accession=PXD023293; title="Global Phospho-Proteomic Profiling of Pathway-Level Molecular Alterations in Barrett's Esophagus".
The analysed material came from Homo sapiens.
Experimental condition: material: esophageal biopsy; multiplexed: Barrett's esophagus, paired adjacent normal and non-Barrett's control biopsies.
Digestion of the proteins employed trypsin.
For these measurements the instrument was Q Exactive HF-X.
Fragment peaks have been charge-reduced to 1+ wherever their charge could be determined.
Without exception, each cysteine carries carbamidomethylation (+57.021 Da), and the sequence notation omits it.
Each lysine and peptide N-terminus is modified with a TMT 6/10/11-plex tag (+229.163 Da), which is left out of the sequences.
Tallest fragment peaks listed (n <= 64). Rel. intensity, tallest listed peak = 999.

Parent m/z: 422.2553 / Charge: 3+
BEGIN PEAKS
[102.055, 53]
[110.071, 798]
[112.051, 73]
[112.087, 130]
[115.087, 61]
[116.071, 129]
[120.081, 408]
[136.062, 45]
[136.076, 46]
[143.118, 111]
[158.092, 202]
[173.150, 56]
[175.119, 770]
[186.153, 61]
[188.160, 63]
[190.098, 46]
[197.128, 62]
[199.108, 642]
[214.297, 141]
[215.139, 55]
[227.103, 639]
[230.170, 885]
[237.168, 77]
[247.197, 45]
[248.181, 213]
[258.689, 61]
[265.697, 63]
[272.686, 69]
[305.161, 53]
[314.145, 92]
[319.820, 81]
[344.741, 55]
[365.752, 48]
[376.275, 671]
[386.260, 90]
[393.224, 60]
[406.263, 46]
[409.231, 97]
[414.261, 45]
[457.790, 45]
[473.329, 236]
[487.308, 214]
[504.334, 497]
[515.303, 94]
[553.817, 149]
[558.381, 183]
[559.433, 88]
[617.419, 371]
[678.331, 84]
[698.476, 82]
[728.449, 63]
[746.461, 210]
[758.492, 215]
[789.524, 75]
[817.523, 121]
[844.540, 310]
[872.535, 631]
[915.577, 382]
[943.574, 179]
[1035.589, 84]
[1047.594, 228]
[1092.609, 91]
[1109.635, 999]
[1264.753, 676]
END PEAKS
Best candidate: KGNNAFR
Match confidence: 0.98
Monoisotopic mass: 1263.7453 Da
Precursor error: -1.0 ppm
Explained intensity: 37%
Bond coverage: 5 of 6
From protein: Interferon regulatory factor 2 (IRF2, P14316)
Stretches of unproven order: G2-N3
Fragment ions:
175.119  y1
393.224  y3
678.331  y6
758.492  b3
872.535  b4
943.574  b5
158.092  y1-NH3
305.161  y2-NH3
559.433  a1
844.540  a4
915.577  a5
1264.753  p
112.087  immonium R-NH3
120.081  immonium F
230.170  tag ion